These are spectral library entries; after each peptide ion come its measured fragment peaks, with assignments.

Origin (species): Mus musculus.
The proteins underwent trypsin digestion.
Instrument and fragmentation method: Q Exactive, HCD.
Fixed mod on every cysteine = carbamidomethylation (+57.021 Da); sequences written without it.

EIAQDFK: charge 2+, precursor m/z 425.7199
67.591 = 2%
69.070 = 2%
70.065 = 3%
72.081 = 3%
84.045 = 17% (immonium E-H2O)
84.081 = 10% (immonium K-NH3)
86.097 = 45% (immonium L/I)
87.055 = 1%
89.071 = 11%
92.167 = 2%
101.071 = 11% (immonium Q)
101.107 = 2% (immonium K)
102.055 = 10% (a(1))
110.071 = 1%
120.081 = 10% (immonium F)
129.066 = 25%
129.102 = 20% (y(1)-H2O)
130.086 = 11% (y(1)-NH3)
141.066 = 2%
147.113 = 29% (y(1))
157.133 = 2% (internal IA-CO)
169.133 = 2%
170.118 = 3%
171.149 = 1%
175.119 = 1%
183.076 = 4%
185.128 = 1% (internal IA)
197.128 = 100%
200.103 = 16% (internal AQ)
215.139 = 54% (a(2))
225.123 = 10% (b(2)-H2O)
226.081 = 2%
227.066 = 1%
235.108 = 3%
243.133 = 4% (b(2))
244.092 = 5% (internal QD)
246.127 = 1%
260.132 = 1% (y(4)-H2O 2+)
268.165 = 2%
269.137 = 1% (y(4) 2+)
276.171 = 4% (y(2)-H2O)
287.628 = 5%
294.181 = 48% (y(2))
296.141 = 5% (y(5)-NH3 2+)
296.163 = 3% (b(3)-H2O)
298.103 = 6%
304.656 = 4% (y(5) 2+)
313.188 = 3% (internal IAQ)
315.130 = 20% (internal AQD)
361.197 = 1% (y(6) 2+)
391.152 = 2%
391.198 = 1% (y(3)-H2O)
409.208 = 24% (y(3))
417.179 = 1%
434.203 = 3%
462.197 = 2% (internal AQDF)
519.257 = 5% (y(4)-H2O)
520.241 = 18% (y(4)-NH3)
537.267 = 10% (y(4))
573.268 = 3%
591.279 = 6% (y(5)-NH3)
608.304 = 49% (y(5))
721.383 = 1% (y(6))
Probability correct: 0.99